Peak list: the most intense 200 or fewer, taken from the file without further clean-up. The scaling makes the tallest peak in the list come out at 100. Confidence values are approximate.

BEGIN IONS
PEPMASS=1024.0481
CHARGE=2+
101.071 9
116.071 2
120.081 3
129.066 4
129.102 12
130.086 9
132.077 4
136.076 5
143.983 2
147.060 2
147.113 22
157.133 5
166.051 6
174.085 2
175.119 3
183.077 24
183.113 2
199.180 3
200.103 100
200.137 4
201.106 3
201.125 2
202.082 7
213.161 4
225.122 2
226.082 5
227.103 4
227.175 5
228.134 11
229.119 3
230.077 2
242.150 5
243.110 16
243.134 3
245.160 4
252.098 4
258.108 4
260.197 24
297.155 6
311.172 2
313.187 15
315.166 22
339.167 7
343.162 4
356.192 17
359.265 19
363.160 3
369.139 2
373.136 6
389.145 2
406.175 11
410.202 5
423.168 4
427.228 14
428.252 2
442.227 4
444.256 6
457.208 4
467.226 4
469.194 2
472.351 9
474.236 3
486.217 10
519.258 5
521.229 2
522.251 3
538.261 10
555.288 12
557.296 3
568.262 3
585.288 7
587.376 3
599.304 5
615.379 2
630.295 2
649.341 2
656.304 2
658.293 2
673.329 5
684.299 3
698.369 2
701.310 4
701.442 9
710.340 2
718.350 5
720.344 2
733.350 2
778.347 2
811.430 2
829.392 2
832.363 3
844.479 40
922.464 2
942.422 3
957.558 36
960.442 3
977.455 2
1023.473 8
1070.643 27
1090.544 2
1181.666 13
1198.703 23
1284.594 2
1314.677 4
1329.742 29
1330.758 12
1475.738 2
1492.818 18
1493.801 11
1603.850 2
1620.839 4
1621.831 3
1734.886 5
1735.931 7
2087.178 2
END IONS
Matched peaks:
mz,ion
147.113,y1
260.197,y2
359.265,y3
472.351,y4
587.376,y5
844.479,y7
957.558,y8
1070.643,y9
1198.703,y10
1329.742,y11
1492.818,y12
1734.886,y14
200.103,b2
313.187,b3
427.228,b4
555.288,b5
718.350,b6
977.455,b8
1090.544,b9
129.102,y1-18
130.086,y1-17
1181.666,y10-17
1603.850,y13-17
183.077,b2-17
410.202,b4-17
538.261,b5-17
832.363,b7-17
199.180,int(LI-28)
200.137,int(LN-28)
201.125,int(DI-28)
202.082,int(ND-28)
213.161,int(IV)
227.175,int(LI)
228.134,int(LN)
229.119,int(DI)
230.077,int(ND)
242.150,int(QL)
243.110,int(NQ)
258.108,int(E(+14.02)N)
343.162,int(NDI)
356.192,int(QLN)
373.136,int(E(+14.02)ND)
406.175,int(NQY)
423.168,int(QYM)
442.227,int(NDIV)
486.217,int(IE(+14.02)ND)
519.258,int(LNQY)
101.071,Q immonium
136.076,Y immonium
201.106,b2+i
Top hit: AQLNQYMQLIE(+14.02)NDIVLK (85%)
Chemical formula: C91H151N23O28S
Monoisotopic mass: 2046.0820 Da
Matched intensity: 72%
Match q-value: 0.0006
Protein: NADH dehydrogenase (ahpF, P42974)
Protein positions: 9-25
Organism: Bacillus subtilis
Observed mass: 2046.082 Da

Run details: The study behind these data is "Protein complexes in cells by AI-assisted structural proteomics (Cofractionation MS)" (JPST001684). The analysed material came from Bacillus subtilis subsp. subtilis str. 168. Experimental condition: strain: 168. enzyme=trypsin. The experiment used Q Exactive as its mass spectrometer.